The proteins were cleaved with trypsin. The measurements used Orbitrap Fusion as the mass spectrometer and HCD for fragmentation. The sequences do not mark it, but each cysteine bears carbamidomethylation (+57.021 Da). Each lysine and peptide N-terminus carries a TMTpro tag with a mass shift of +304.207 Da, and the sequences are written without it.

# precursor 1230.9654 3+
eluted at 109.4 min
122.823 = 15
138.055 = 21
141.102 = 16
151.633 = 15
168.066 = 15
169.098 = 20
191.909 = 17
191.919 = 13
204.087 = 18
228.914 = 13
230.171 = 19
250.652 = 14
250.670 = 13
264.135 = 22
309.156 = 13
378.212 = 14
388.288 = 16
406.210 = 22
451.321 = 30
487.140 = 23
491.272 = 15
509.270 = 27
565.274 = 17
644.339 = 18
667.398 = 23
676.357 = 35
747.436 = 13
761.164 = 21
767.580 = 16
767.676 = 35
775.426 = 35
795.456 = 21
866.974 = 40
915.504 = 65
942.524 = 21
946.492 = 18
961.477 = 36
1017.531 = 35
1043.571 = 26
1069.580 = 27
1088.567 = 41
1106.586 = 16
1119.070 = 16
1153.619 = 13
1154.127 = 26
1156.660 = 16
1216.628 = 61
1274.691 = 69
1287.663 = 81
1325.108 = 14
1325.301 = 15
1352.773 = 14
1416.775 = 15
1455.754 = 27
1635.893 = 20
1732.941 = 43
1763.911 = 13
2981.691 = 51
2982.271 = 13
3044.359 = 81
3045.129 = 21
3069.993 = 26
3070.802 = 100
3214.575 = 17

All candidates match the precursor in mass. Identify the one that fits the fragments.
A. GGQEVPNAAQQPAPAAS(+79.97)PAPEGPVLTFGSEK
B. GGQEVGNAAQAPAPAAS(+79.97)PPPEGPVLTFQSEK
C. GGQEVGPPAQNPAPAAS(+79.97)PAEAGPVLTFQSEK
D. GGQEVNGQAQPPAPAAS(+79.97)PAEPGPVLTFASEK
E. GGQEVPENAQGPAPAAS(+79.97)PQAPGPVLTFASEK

Choose B, GGQEVGNAAQAPAPAAS(+79.97)PPPEGPVLTFQSEK. Matching the b and y ions to the spectrum gives 7 for A, 19 for B, 9 for C, 6 for D and 5 for E.

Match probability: 0.99
Marked peaks: 141.102 internal-AP-CO | 169.098 internal-AP | 451.321 y(1) | 667.398 y(3) | 676.357 b(4) | 747.436 a(5) | 775.426 b(5) | 795.456 y(4) | 866.974 y(13)++ | 915.504 y(14)++ | 942.524 y(5) | 946.492 b(7) | 1017.531 b(8) | 1043.571 y(6) | 1069.580 y(18)-H3PO4++ | 1088.567 b(9) | 1153.619 y(20)-H3PO4++ | 1154.127 y(20)-H3PO4++ 13C | 1156.660 y(7) | 1216.628 b(10) | 1287.663 b(11) | 1352.773 y(9) | 1455.754 b(13) | 1635.893 y(12) | 1732.941 y(13) | 1763.911 b(17)-H3PO4